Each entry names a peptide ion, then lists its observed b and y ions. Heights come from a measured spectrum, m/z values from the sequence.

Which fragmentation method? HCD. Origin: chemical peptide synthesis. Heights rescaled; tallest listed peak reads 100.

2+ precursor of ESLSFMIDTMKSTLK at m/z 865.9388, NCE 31
147.113 28 y1
217.082 40 b2
260.197 17 y2
330.166 23 b3
361.245 6 y3
417.198 26 b4
448.277 32 y4
462.247 4 y8(2+)
518.789 4 y9(2+)
576.372 26 y5
584.309 11 y10(2+)
657.843 19 y11(2+)
695.307 13 b6
701.359 36 y12(2+)
707.412 17 y6
757.901 21 y13(2+)
801.417 13 y14(2+)
808.460 38 y7
923.487 100 y8
1036.571 98 y9
1167.611 98 y10
1314.680 43 y11
1401.712 45 y12
1514.796 4 y13

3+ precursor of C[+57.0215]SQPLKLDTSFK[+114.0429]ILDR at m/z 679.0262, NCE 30
175.119 22 y1
248.070 16 b2
290.146 17 y2
376.129 26 b3
379.730 9 y5(2+)
403.230 28 y3
453.264 22 y6(2+)
471.739 6 b8(2+)
473.181 2 b4
496.780 5 y7(2+)
516.314 51 y4
547.304 8 y8(2+)
586.265 7 b5
661.359 5 y10(2+)
725.407 20 y11(2+)
758.452 35 y5
760.382 6 b12(2+)
781.949 10 y12(2+)
827.444 4 b7
830.475 100 y13(2+)
894.504 9 y14(2+)
905.520 18 y6
938.020 16 y15(2+)
942.471 17 b8
992.552 12 y7
1043.519 5 b9
1093.600 9 y8
1130.551 5 b10
1208.627 10 y9
1277.620 5 b11
1321.711 12 y10

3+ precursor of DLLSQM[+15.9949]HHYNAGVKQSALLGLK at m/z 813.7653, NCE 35
147.113 51 y1
229.118 100 b2
260.197 16 y2
317.218 53 y3
342.202 24 b3
429.234 6 b4
430.302 37 y4
479.308 10 y9(2+)
543.386 18 y5
614.424 10 y6
628.280 10 b10(2+)
663.798 8 b11(2+)
692.309 14 b12(2+)
701.456 22 y7
731.425 12 y14(2+)
799.954 24 y15(2+)
829.514 27 y8
868.484 18 y16(2+)
957.609 24 y9
978.446 10 b8
1049.547 18 y19(2+)
1113.699 6 y11
1298.779 8 y13

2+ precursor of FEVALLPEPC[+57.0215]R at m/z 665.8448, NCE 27
277.118 27 b2
329.652 1 y5(2+)
335.150 3 y2
376.187 14 b3
432.202 9 y3
447.224 12 b4
560.308 14 b5
658.298 100 y5
673.392 5 b6
771.382 28 y6
884.466 16 y7
955.503 15 y8
1054.571 9 y9

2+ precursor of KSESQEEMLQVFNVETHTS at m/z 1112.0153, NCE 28
344.156 93 y3
345.177 20 b3
432.209 7 b4
445.204 60 y4
560.267 13 b5
574.247 73 y5
645.306 13 b11(2+)
673.315 33 y6
689.310 33 b6
787.358 53 y7
818.353 40 b7
825.396 20 b14(2+)
896.415 13 y15(2+)
934.427 93 y8
940.441 7 b16(2+)
949.393 47 b8
1008.970 60 b17(2+)
1033.495 60 y9
1059.494 100 b18(2+)
1062.477 80 b9
1161.553 47 y10
1190.536 47 b10
1274.638 27 y11
1289.604 47 b11
1405.678 13 y12
1436.673 7 b12

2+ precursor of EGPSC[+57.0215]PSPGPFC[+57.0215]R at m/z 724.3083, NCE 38
175.119 8 y1
187.071 3 b2
284.124 2 b3
367.176 8 y6(2+)
371.156 2 b4
410.692 1 y7(2+)
459.219 1 y8(2+)
482.218 1 y3
531.187 1 b5
539.234 1 y9(2+)
579.271 8 y4
636.292 9 y5
733.345 46 y6
820.377 12 y7
917.430 100 y8
1077.460 10 y9
1164.492 6 y10

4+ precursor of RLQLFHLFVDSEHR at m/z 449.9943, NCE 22
156.593 12 y2(2+)
175.119 9 y1
215.098 2 y5(3+)
221.114 3 y3(2+)
264.630 80 y4(2+)
270.192 3 b2
312.178 39 y2
322.143 10 y5(2+)
371.678 6 y6(2+)
380.525 32 y9(3+)
398.235 49 b6(2+)
423.908 3 b10(3+)
429.547 5 y10(3+)
441.220 20 y3
445.212 28 y7(2+)
454.777 39 b7(2+)
501.754 36 y8(2+)
511.335 23 b4
528.253 11 y4
547.623 5 y13(3+)
570.283 28 y9(2+)
577.845 26 b9(2+)
635.359 100 b10(2+)
643.279 23 y5
643.817 3 y10(2+)
658.404 32 b5
678.875 15 b11(2+)
742.348 9 y6
743.396 8 b12(2+)
795.462 6 b6
889.416 5 y7
908.547 3 b7

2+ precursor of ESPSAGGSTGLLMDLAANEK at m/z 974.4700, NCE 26
147.113 2 y1
276.155 2 y2
390.198 5 y3
461.235 9 y4
472.204 3 b5
532.273 7 y5
645.357 7 y6
673.279 3 b8
760.384 8 y7
817.906 2 y17(2+)
866.433 100 y18(2+)
891.424 10 y8
909.949 2 y19(2+)
944.432 3 b11
1004.508 12 y9
1057.516 3 b12
1117.592 5 y10
1174.614 12 y11
1188.557 2 b13
1275.661 12 y12
1362.693 6 y13
1419.715 10 y14
1476.736 24 y15
1487.705 1 b16
1547.773 6 y16
1634.805 4 y17

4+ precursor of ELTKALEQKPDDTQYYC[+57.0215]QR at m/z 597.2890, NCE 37
175.119 21 y1
232.108 3 y3(2+)
243.134 7 b2
303.178 17 y2
313.639 7 y4(2+)
344.182 3 b3
395.171 2 y5(2+)
463.208 85 y3
472.277 3 b4
533.274 1 b14(3+)
543.314 9 b5
567.238 2 y8(2+)
626.271 100 y4
656.398 4 b6
684.854 4 b12(2+)
735.378 6 b13(2+)
785.440 3 b7
789.335 69 y5
913.499 5 b8
917.393 4 y6
1041.594 2 b9
1345.548 1 y10